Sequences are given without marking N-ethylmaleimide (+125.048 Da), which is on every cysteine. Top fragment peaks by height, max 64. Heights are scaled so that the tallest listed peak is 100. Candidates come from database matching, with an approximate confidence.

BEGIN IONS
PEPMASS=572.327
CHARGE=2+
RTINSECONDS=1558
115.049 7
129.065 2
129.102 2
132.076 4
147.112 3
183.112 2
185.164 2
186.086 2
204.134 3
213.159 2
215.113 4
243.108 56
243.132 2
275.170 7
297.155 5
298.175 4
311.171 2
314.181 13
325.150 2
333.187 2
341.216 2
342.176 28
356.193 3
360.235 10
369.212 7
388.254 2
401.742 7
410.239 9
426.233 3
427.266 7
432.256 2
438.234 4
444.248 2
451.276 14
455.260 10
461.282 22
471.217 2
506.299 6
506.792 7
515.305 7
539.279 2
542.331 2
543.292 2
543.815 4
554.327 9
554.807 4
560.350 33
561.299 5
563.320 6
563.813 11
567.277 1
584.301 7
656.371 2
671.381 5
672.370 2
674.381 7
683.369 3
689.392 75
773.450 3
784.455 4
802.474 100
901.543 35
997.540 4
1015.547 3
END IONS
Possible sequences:
1. GGQVLEVTGRK	almost certain, 99%
PTMs: none; Chemical formula: C48H86N16O16; Explained intensity: 83%; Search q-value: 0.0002
Annotated peaks: 115.05 b2 | 129.10 y1-H2O | 147.11 y1 | 185.16 int. VL-CO | 186.09 int. GQ | 213.16 int. VL | 215.11 a3 | 243.11 b3 | 243.13 int. LE | 314.18 a4 | 325.15 b4-NH3 | 341.22 int. QVL | 342.18 b4 | 360.24 y3 | 401.74 y7++ | 427.27 a5 | 438.23 b5-NH3 | 451.28 y8++ | 455.26 b5 | 461.28 y4 | 506.30 y9-H2O++ | 506.79 y9-NH3++ | 515.31 y9++ | 543.82 y10++ | 560.35 y5 | 563.32 prec-H2O++ | 563.81 prec-NH3++ | 567.28 b6-NH3 | 584.30 b6 | 671.38 y6-H2O | 672.37 y6-NH3 | 683.37 b7 | 689.39 y6 | 802.47 y7 | 901.54 y8 | 997.54 b10

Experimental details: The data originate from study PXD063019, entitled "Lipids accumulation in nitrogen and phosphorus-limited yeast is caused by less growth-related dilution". Organisms in this study: Yarrowia lipolytica and Rhodotorula toruloides. Experimental condition: strain: IFO0880; material: cells; method: label-free data-dependent acquisition, Orbitrap Fusion Lumos. Enzyme used for proteolysis: trypsin. Fragmented using HCD.